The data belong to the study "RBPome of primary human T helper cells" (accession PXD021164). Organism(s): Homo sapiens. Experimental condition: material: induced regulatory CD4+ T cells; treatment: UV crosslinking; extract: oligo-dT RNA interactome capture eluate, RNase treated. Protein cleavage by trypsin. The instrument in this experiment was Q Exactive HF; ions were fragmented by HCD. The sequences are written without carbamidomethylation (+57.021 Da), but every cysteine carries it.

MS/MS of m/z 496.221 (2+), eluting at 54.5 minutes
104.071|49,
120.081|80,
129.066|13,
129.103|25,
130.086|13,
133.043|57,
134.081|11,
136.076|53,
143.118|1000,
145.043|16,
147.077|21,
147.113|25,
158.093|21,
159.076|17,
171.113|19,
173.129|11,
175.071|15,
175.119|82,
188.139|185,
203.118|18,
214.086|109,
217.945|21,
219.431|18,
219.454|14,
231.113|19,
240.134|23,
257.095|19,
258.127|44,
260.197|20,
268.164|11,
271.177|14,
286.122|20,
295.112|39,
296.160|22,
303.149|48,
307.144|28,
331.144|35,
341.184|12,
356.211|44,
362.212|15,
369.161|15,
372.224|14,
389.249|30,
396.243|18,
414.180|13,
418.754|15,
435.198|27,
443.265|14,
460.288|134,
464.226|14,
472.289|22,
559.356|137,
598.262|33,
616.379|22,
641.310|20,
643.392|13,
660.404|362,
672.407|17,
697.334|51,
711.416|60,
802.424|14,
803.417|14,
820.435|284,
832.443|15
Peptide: FM[Oxidation]VYGACK - 90%
PTMs: oxidation on M2 | Theoretical neutral mass: 990.4303 Da | Species: Homo sapiens
Ion assignments:
immonium F 120.08
immonium C(cam) 133.04
immonium Y 136.08
y6 697.33
b2 295.11
y5 598.26
y2 307.14
y4 435.20
y1 147.11
y1-18 129.10
b2-64 231.11
precursor-64(2+) 464.23
y7-17(2+) 414.18
y1-17 130.09